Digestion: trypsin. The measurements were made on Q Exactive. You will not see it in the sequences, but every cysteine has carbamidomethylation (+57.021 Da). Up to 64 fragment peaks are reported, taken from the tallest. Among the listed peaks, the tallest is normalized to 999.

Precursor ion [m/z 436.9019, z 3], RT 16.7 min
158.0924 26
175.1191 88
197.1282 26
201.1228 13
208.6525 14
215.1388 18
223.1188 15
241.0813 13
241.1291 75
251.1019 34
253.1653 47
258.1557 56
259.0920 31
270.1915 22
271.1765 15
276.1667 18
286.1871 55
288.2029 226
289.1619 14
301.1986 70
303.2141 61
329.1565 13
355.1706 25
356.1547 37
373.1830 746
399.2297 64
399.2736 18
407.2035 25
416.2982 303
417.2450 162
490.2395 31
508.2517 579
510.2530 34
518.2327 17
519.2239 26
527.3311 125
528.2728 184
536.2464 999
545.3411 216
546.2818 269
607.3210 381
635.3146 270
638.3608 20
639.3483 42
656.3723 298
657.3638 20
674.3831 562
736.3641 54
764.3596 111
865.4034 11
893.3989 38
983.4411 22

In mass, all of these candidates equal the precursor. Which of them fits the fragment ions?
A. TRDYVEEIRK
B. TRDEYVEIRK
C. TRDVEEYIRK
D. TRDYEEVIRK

Answer: A
b and y ions matched to peaks: 11 for A, 8 for B, 6 for C and 7 for D.

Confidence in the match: 0.99
Identified fragments: b4 536.2464 | b3 373.1830 | a4 508.2517 | y5 674.3831 | a5 607.3210 | y3 416.2982 | y5-H2O 656.3723 | b5 635.3146 | y4 545.3411 | y4-H2O 527.3311 | b6 764.3596 | b2-NH3 241.1291 | y2 303.2141 | b2 258.1557 | y2-NH3 286.1871 | a6 736.3641 | b7 893.3989 | b3-NH3 356.1547 | EE internal 259.0920 | b4-NH3 519.2239 | b3-H2O 355.1706 | IR internal 270.1915 | y3-NH3 399.2736 | b4-H2O 518.2327 | y3 2+ 208.6525 | EE-H2O internal 241.0813 | a7 865.4034